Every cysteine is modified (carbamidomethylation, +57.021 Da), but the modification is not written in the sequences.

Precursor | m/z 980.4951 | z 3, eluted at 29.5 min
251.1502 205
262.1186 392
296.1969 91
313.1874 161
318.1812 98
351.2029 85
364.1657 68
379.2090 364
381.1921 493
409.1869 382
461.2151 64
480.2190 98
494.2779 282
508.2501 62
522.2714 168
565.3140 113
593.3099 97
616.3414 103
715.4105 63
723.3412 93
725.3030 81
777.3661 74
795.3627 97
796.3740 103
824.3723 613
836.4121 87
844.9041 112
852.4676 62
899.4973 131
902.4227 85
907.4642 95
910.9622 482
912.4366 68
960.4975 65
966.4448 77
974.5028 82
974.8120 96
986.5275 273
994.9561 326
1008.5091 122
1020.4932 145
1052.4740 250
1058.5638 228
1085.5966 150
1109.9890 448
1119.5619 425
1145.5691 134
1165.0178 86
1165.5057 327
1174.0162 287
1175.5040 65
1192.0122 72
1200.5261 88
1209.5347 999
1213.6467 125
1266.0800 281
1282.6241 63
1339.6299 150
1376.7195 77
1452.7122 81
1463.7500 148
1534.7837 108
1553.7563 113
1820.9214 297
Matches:
1) HLADACGVPVVPGITLEGDDAHVLEQAR	highly likely, 90%
Chemical formula: C126H203N37O42S
Monoisotopic mass: 2938.4607 Da
Precursor error: +0.9 ppm
Share of listed intensity explained: 30%
Backbone bonds with an ion: 13 of 27
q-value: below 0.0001
Protein match: Pyruvate carboxylase (pyc, Q1D5L2)
Protein's organism: Myxococcus xanthus
Neutral mass: 2938.463 Da
Explained peaks: y5+ 616.3414; y6+ 715.4105; y7+ 852.4676; y12+ 1339.6299; y13+ 1452.7122; y14+ 1553.7563; y17+ 1820.9214; y17++ 910.9622; y18++ 960.4975; y20++ 1058.5638; b2+ 251.1502; b5+ 508.2501; b7+ 725.3030; b8+ 824.3723; b9++ 461.2151; b10+ 1020.4932; b11+ 1119.5619; a8+ 796.3740; precursor-NH3+++ 974.8120; internal-VPV 296.1969
Probably co-isolated: GFGFIAQDDGGADVFCHHTAIQTDGFR [z=3] - b3+ 262.1186; y3+ 379.2090; b4+ 409.1869; b5+ 522.2714; b6+ 593.3099; y6+ 723.3412; y8+ 907.4642; y9+ 1008.5091; y10+ 1145.5691; y11+ 1282.6241

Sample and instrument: Sample origin: Myxococcus xanthus DK 1622. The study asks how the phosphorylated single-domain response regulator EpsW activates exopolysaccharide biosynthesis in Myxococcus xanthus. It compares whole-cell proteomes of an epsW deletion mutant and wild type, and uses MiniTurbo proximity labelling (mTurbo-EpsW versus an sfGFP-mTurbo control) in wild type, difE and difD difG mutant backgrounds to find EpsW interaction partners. Recorded for this sample: strain: DK1622 background; material: cells. Proteins were subjected to digestion with trypsin. Fragmentation: HCD; instrument: Orbitrap Exploris 480.